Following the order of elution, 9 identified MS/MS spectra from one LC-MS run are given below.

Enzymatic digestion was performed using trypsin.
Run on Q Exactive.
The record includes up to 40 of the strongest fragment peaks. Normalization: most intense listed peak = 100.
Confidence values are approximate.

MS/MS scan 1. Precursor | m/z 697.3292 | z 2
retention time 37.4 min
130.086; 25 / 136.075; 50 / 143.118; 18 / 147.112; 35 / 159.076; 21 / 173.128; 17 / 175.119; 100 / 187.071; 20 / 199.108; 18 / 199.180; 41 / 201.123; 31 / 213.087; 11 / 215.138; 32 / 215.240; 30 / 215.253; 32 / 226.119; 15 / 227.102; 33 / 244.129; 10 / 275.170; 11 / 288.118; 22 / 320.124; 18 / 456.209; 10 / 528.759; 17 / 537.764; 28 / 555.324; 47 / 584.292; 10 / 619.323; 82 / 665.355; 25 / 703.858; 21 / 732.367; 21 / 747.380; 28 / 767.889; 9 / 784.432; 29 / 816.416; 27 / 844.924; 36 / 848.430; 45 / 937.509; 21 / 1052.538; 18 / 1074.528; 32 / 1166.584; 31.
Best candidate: FGDPETQPIM[+15.9949]SR
How sure: highly likely
Other candidates: none
Bonds covered: 5 of 11
Marked peaks:
- 175.119: y1
- 320.124: b3
- 456.209: internal PETQ
- 528.759: y9-H2O++
- 537.764: y9++
- 555.324: y5-CH4SO
- 619.323: y5
- 747.380: y6
- 784.432: y7-CH4SO
- 848.430: y7
- 1074.528: y9

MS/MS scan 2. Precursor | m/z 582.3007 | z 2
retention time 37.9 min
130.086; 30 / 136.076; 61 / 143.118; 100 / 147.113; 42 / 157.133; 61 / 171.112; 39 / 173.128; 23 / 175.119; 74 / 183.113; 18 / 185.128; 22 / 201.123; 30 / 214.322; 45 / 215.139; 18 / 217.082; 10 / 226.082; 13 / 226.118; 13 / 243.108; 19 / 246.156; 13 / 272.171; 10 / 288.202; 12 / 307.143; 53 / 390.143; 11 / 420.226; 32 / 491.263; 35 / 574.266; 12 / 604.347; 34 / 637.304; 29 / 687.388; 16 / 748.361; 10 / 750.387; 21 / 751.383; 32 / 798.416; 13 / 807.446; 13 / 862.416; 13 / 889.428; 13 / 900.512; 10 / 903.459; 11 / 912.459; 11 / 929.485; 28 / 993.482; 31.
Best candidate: AVNQM[+15.9949]LALC[+57.0215]K
How sure: almost certain
Other candidates: none
Bonds covered: 7 of 9
Marked peaks:
- 130.086: y1-NH3
- 143.118: a2
- 147.113: y1
- 157.133: internal LA-CO
- 171.112: b2
- 185.128: internal LA
- 243.108: internal NQ
- 307.143: y2
- 390.143: internal NQM[+15.9949]
- 420.226: y3
- 491.263: y4
- 604.347: y5
- 687.388: y6-CH4SO
- 751.383: y6
- 862.416: y7-NH3
- 929.485: y8-CH4SO
- 993.482: y8

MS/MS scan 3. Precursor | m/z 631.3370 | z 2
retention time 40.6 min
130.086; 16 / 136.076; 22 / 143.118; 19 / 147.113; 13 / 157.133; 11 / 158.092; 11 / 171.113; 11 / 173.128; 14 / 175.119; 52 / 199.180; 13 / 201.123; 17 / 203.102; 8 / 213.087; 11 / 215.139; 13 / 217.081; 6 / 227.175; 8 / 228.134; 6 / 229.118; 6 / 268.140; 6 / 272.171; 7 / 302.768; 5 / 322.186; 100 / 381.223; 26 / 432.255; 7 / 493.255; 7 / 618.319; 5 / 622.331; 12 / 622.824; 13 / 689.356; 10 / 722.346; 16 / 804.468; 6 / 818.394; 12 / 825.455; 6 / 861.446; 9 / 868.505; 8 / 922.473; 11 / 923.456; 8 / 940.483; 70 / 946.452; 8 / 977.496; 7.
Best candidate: QRAVQIEDFR
How sure: highly likely
Other candidates: none
Bonds covered: 4 of 9
Marked peaks:
- 143.118: internal AV-CO
- 158.092: y1-NH3
- 171.113: internal AV
- 175.119: y1
- 228.134: internal VQ
- 268.140: b2-NH3
- 322.186: y2
- 622.331: p-H2O++
- 622.824: p-NH3++
- 825.455: b7
- 922.473: b8-H2O
- 923.456: b8-NH3
- 940.483: b8
- 977.496: y8

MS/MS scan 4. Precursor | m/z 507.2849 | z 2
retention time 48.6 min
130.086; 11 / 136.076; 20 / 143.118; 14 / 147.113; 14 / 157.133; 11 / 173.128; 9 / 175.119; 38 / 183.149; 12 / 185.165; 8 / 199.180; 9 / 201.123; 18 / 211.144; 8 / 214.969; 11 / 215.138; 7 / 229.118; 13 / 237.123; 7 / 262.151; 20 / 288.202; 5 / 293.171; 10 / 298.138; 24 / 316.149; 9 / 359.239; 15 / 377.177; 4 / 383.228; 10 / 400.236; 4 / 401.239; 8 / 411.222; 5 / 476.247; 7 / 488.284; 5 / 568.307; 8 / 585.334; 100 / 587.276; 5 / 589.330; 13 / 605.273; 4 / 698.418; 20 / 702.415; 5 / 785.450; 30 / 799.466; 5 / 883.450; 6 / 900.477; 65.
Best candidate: LDSLPEAIR
How sure: almost certain
Other candidates: none
Bonds covered: 8 of 8
Marked peaks:
- 175.119: y1
- 183.149: internal LP-CO
- 201.123: a2
- 211.144: internal LP
- 229.118: b2
- 288.202: y2
- 293.171: y5++
- 298.138: b3-H2O
- 316.149: b3
- 359.239: y3
- 411.222: b4-H2O
- 488.284: y4
- 568.307: y5-NH3
- 585.334: y5
- 698.418: y6
- 785.450: y7
- 883.450: y8-NH3
- 900.477: y8

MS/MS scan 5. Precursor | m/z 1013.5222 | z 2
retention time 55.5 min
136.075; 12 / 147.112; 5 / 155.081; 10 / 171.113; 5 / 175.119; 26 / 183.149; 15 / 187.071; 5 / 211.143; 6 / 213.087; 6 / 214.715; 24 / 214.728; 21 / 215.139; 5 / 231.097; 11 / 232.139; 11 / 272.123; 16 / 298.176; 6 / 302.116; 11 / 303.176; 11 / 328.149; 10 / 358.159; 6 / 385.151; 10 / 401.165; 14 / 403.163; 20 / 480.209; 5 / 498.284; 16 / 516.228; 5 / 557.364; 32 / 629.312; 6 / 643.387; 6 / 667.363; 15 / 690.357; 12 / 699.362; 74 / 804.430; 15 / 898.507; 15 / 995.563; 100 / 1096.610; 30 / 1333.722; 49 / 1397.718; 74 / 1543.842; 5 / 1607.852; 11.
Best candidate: STTEPLPGM[+15.9949]TPPSALQVAGR
How sure: almost certain
Other candidates: none
Bonds covered: 10 of 19
Marked peaks:
- 155.081: internal PG
- 171.113: internal VA
- 175.119: y1
- 183.149: internal PL-CO
- 211.143: internal PL
- 213.087: internal TE-H2O
- 231.097: internal TE
- 232.139: y2
- 272.123: b3-H2O
- 302.116: internal PGM[+15.9949]
- 303.176: y3
- 328.149: internal TEP
- 401.165: b4-H2O
- 403.163: internal PGM[+15.9949]T
- 498.284: y10++
- 516.228: b5
- 629.312: b6
- 643.387: y6
- 667.363: y14-CH4SO++
- 690.357: y14-H2O++
- 699.362: y14++
- 804.430: y16++
- 898.507: y9
- 995.563: y10
- 1096.610: y11
- 1333.722: y14-CH4SO
- 1397.718: y14
- 1607.852: y16

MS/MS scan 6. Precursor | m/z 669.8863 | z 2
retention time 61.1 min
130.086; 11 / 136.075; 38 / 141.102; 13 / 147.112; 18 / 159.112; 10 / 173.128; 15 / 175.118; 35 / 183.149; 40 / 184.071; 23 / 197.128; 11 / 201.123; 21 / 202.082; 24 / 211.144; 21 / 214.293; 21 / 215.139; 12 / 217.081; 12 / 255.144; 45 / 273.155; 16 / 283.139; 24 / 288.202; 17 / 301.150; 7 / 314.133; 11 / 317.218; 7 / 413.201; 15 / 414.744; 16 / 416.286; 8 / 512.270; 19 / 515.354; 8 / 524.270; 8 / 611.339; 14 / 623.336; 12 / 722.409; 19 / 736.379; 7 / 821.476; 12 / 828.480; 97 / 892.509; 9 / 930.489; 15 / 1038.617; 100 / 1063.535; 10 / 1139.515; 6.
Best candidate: GGSVPLPTDVVVAK
How sure: almost certain
Other candidates: none
Bonds covered: 7 of 13
Marked peaks:
- 130.086: y1-NH3
- 147.112: y1
- 183.149: internal PL-CO
- 184.071: b3-H2O
- 197.128: internal VP
- 201.123: y2-NH3
- 202.082: b3
- 211.144: internal PL
- 217.081: internal TD
- 273.155: a4
- 283.139: b4-H2O
- 301.150: b4
- 314.133: internal PTD
- 317.218: y3
- 413.201: internal PTDV
- 414.744: y8++
- 416.286: y4
- 512.270: internal PTDVV
- 515.354: y5
- 524.270: internal PLPTD
- 611.339: internal PTDVVV
- 623.336: internal PLPTDV
- 828.480: y8
- 1038.617: y10

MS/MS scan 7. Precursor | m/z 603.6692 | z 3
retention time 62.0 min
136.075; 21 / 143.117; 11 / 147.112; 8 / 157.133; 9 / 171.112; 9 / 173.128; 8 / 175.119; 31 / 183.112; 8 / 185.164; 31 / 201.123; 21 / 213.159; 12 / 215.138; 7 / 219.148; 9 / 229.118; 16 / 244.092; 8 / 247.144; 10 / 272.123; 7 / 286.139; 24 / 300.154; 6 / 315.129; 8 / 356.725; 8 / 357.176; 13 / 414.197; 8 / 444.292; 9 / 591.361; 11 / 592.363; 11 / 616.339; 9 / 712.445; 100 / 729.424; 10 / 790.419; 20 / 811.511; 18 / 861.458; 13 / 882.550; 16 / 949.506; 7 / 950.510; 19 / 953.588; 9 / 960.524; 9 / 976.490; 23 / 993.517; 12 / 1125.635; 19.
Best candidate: GDLAVEVGDAAVPALQKR
How sure: highly likely
Other candidates: none
Bonds covered: 8 of 17
Marked peaks:
- 175.119: y1
- 244.092: internal GDA
- 272.123: internal VGD
- 286.139: b3
- 300.154: internal DLA
- 315.129: internal GDAA
- 356.725: y6++
- 357.176: b4
- 712.445: y6
- 811.511: y7
- 882.550: y8
- 953.588: y9
- 1125.635: y11

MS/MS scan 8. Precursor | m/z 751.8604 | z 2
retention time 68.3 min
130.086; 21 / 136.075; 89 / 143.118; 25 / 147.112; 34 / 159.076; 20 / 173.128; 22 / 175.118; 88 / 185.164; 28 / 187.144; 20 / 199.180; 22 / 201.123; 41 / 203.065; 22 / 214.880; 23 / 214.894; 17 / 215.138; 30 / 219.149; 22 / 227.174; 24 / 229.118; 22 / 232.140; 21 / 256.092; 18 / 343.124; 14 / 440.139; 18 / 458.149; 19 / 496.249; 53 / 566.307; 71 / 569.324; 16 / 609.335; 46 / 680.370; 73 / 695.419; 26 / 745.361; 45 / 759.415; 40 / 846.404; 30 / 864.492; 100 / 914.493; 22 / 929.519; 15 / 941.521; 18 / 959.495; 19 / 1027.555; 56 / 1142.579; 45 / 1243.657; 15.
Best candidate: SDGTDYLAALGTYR
How sure: almost certain
Other candidates: none
Bonds covered: 8 of 13
Marked peaks:
- 136.075: imm(Y)
- 159.076: internal GT
- 175.118: y1
- 203.065: b2
- 343.124: b4-H2O
- 458.149: b5-H2O
- 496.249: y4
- 609.335: y5
- 680.370: y6
- 864.492: y8
- 1027.555: y9
- 1142.579: y10

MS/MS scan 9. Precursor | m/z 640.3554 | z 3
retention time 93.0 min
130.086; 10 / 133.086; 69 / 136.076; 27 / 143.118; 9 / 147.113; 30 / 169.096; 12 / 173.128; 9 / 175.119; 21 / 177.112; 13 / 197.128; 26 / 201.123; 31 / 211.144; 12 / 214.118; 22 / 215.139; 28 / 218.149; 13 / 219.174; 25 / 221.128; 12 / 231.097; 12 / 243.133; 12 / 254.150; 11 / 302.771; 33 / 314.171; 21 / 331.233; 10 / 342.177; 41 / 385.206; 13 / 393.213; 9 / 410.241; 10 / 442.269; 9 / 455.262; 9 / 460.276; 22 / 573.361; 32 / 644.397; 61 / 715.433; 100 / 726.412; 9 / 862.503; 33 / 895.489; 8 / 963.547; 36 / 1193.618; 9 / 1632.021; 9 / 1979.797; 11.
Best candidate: VNQIGTLTETFAAIELAK
How sure: almost certain
Other candidates: none
Bonds covered: 13 of 17
Marked peaks:
- 130.086: y1-NH3
- 147.113: y1
- 197.128: internal TL-H2O
- 201.123: y2-NH3
- 214.118: b2
- 215.139: internal TL
- 218.149: y2
- 231.097: internal TE
- 243.133: internal IE
- 314.171: internal AIE
- 331.233: y3
- 342.177: b3
- 385.206: internal AAIE
- 442.269: y4-H2O
- 455.262: b4
- 460.276: y4
- 573.361: y5
- 644.397: y6
- 715.433: y7
- 726.412: b7
- 862.503: y8
- 963.547: y9